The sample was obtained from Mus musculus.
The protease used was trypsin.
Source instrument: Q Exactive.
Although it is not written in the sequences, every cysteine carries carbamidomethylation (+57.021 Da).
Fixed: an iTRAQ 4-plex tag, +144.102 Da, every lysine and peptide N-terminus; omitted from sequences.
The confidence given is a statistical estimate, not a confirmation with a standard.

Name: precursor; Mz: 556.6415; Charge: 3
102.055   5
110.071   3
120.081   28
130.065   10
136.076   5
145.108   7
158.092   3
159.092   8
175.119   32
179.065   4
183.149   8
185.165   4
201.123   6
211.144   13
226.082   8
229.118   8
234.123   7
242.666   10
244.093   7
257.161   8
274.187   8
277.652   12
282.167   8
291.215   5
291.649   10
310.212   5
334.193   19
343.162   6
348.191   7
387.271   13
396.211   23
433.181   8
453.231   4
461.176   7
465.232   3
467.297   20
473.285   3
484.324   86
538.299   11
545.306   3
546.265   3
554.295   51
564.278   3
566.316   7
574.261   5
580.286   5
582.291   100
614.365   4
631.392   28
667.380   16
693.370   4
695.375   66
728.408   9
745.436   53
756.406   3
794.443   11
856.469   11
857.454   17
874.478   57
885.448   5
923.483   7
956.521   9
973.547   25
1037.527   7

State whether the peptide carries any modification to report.
No, nothing to report.

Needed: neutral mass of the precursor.
The calculation (m/z − 1.00728) × 3 returns 1666.903 Da.

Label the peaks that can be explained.
175.119 (y1 +R), 274.187 (y2 +V), 387.271 (y3 +L), 484.324 (y4 +P), 242.666 (y4++), 631.392 (y5 +F), 745.436 (y6 +N), 874.478 (y7 +E), 973.547 (y8 +V), 282.167 (b1 +H), 396.211 (b3 +GG), 582.291 (b4 +W), 291.649 (b4++), 695.375 (b5 +I), 348.191 (b5++), 794.443 (b6 +V), 923.483 (b7 +E), 1037.527 (b8 +N), 158.092 (y1-NH3), 257.161 (y2-NH3), 467.297 (y4-NH3), 614.365 (y5-NH3), 728.408 (y6-NH3), 856.469 (y7-H2O), 857.454 (y7-NH3), 956.521 (y8-NH3), 564.278 (b4-H2O), 554.295 (a4), 667.380 (a5), 183.149 (int PL-CO), 201.123 (int VE-CO), 211.144 (int PL), 226.082 (int EN-H2O), 229.118 (int VE), 244.093 (int EN), 310.212 (int PLV), 343.162 (int VEN), 102.055 (Imm-E), 110.071 (Imm-H), 120.081 (Imm-F), 159.092 (Imm-W), 145.108 (intact tag)

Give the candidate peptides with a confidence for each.
HGGWIVENFPLVR
Estimated probability: 99%
Close rivals: none found

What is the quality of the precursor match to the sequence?
Error -2.3 ppm vs. calculated m/z 556.6428.

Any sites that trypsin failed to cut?
None.

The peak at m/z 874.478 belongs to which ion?
m/z 874.478 is y7: the last 7 residues (ENFPLVR), charge 1+.

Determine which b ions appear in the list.
b1, b3, b4, b5, b6, b7 and b8.